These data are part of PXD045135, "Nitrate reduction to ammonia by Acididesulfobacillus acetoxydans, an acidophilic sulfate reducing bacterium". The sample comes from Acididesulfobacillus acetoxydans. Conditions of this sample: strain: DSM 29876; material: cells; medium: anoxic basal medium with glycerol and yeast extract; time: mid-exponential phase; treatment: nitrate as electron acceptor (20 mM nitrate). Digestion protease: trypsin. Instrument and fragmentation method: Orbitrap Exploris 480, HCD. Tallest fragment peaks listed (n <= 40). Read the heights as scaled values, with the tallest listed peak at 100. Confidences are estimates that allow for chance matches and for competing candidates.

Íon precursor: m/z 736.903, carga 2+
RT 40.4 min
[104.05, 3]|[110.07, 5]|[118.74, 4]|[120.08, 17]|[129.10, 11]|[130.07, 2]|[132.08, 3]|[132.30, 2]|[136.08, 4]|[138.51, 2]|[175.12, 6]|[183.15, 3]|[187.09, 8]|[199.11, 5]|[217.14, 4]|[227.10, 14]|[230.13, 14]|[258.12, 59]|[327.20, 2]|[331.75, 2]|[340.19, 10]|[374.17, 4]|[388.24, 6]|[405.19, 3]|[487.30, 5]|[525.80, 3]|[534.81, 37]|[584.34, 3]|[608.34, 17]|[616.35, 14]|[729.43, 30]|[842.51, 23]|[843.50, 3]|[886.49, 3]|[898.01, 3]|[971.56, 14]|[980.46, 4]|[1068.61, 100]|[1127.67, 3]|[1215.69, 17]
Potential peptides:
* AWFPEIIEVGGVR 99%
Chemical formula: C70H105N17O18
Calculated mass: 1471.7823 Da
Cleavages seen: 9 of 12
Order not fixed by the main ion series: A1-W2, G10-V12
Annotated peaks:
120.08: imm(F)
175.12: y1
199.11: int PE-28
227.10: int PE
230.13: a2
258.12: b2
340.19: int PEI
374.17: int FPE
388.24: y4
405.19: b3
487.30: y5
525.80: y10-18(2+)
534.81: y10(2+)
608.34: y11(2+)
616.35: y6
729.43: y7
842.51: y8
971.56: y9
1068.61: y10
1215.69: y11